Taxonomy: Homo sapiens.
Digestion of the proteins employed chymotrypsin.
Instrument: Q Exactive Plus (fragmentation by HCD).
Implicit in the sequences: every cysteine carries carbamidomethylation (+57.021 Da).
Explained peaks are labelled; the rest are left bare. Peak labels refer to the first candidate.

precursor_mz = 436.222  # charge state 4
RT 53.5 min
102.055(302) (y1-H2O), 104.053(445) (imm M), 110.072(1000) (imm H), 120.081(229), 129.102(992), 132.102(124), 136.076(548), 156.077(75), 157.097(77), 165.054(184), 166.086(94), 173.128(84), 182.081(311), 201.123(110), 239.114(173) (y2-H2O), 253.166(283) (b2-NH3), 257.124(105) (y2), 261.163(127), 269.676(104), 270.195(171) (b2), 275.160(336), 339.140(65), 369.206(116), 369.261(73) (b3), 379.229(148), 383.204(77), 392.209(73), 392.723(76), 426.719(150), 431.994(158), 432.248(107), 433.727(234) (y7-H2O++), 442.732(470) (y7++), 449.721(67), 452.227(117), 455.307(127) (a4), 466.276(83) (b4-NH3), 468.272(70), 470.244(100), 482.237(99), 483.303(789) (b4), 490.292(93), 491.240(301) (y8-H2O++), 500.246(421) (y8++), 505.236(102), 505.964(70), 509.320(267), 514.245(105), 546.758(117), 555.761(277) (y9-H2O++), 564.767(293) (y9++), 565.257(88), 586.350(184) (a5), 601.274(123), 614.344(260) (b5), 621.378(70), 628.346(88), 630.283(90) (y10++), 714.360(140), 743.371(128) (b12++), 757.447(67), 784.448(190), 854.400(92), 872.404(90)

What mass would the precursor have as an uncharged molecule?
Subtract 1.00728 from the m/z and multiply the result by 4: 1740.859 Da.

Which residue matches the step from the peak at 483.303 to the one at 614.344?
The observed gap, 131.041, agrees with the residue mass of methionine (M), 131.040.

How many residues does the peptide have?
A total of 14 residues.

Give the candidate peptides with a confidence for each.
{"IRVNMEDLREQTHT": 0.99}

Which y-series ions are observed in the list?
y2, y7, y8, y9 and y10.